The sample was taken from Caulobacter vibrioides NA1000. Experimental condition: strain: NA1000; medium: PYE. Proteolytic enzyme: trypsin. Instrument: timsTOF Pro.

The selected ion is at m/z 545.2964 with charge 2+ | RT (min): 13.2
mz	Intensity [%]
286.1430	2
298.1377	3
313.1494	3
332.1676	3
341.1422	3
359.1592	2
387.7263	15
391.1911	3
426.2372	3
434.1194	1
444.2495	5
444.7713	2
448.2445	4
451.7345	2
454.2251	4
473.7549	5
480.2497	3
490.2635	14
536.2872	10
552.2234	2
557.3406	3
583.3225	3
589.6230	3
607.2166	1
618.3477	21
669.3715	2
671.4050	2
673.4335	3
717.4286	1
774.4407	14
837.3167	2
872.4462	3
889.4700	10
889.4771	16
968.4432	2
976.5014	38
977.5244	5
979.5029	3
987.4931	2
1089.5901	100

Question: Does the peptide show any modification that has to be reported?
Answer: Negative.

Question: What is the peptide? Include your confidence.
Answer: ISDGVKVSER
Confidence: confident

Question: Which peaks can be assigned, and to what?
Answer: 298.1377 [b3-H2O], 387.7263 [y7 2+], 391.1911 [y3], 454.2251 [b5-H2O], 480.2497 [y9-NH3 2+], 490.2635 [y4], 536.2872 [precursor-H2O 2+], 618.3477 [y5], 717.4286 [y6], 774.4407 [y7], 872.4462 [y8-NH3], 889.4771 [y8], 976.5014 [y9], 1089.5901 [precursor]

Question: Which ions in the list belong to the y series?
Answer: y3, y4, y5, y6, y7, y8 and y9.

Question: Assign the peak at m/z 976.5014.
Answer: The signal at m/z 976.5014 is annotated y9: the last 9 residues (SDGVKVSER), charge 1+.

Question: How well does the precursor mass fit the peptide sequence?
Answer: Theoretical m/z = 545.2986, thus error = -4.0 ppm.